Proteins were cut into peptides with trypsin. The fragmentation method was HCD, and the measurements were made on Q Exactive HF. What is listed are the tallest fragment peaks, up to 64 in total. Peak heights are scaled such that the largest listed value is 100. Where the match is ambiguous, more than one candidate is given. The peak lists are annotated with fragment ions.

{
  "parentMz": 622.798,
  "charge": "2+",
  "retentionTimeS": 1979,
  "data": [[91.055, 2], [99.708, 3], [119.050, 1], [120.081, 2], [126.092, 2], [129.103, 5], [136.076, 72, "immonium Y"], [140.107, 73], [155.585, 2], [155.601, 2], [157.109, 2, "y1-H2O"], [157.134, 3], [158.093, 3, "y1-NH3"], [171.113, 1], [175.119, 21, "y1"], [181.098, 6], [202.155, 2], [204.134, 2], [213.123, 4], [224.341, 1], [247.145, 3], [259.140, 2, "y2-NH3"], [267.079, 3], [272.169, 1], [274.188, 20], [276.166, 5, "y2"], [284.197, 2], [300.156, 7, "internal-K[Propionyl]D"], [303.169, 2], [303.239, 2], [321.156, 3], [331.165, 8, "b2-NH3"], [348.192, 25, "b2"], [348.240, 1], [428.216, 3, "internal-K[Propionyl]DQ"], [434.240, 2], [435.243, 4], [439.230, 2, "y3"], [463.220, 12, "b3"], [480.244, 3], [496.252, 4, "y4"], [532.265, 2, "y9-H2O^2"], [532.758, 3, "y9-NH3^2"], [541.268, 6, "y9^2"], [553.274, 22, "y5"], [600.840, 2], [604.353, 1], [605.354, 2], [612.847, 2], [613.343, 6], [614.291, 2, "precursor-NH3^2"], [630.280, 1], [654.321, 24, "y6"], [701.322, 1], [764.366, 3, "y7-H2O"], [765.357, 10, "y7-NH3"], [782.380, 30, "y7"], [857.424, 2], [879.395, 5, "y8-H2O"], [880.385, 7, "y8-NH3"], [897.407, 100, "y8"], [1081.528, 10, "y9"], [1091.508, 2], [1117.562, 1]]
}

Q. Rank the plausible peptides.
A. YK[Propionyl]DQTGGYTR (confidence 0.90)

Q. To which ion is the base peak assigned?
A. That peak, m/z 897.407, is y8: the last 8 residues (DQTGGYTR), charge 1+.

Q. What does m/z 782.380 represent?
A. The peak at m/z 782.380 is y7: the last 7 residues (QTGGYTR), charge 1+.

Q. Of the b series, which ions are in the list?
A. b2 and b3.